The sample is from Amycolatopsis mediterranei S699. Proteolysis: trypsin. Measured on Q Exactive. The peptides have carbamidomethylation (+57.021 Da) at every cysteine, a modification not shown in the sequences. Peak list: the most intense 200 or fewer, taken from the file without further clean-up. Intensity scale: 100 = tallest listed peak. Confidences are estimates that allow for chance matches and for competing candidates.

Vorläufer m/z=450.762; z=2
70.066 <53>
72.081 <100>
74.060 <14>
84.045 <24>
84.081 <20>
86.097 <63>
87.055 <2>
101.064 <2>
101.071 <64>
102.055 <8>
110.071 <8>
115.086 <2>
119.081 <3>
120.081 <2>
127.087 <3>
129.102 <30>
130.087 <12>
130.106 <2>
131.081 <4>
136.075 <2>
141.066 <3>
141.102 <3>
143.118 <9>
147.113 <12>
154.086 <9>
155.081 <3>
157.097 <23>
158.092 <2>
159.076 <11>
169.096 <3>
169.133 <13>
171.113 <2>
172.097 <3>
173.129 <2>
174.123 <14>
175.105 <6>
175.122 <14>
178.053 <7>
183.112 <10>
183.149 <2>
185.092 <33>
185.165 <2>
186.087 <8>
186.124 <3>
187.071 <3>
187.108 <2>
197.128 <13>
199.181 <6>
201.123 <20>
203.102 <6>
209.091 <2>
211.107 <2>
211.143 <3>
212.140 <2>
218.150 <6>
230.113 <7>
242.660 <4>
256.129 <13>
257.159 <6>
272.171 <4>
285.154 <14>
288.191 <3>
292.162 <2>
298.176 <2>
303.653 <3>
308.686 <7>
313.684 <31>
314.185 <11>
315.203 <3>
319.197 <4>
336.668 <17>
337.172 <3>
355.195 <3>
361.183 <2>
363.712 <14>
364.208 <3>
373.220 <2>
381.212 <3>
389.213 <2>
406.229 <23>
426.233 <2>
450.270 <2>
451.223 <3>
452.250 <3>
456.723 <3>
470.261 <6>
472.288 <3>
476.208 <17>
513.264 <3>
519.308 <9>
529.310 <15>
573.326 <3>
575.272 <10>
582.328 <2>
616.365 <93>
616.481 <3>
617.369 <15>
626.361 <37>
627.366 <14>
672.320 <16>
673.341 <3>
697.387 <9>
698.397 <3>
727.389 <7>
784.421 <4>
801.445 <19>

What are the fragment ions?
immonium V (72.081), y6 (616.365), immonium Q (101.071), immonium L/I (86.097), immonium P (70.066), a2 (129.102), immonium Q-NH3 (84.045), b2 (157.097), y4 (406.229), y2-NH3 (201.123), immonium K-NH3 (84.081), y8 (801.445), y6 iso1 (617.369), immonium T (74.060), y7-H2O 2+ (363.712), b3 (285.154), y1 (147.113), y1-NH3 (130.087), y5 (519.308), GQ internal (186.087), y6 2+ (308.686), y2 (218.150), a3 (257.159), PLSTA internal (470.261), y8-NH3 (784.421), y3 (319.197), PL internal (211.143), PL-CO internal (183.149), b6 (582.328), PLS internal (298.176), QPLS internal (426.233), GQ-CO internal (158.092), a2 iso1 (130.106)

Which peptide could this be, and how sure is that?
- VGQPLSTAK - 0.99
Likely interfering peptide: TTAPGVTPR, charge 2, m/z 450.25; its peaks: b2 (203.102), y2 (272.171), y3 (373.220), y4 (472.288), y5 (529.310), y6 (626.361)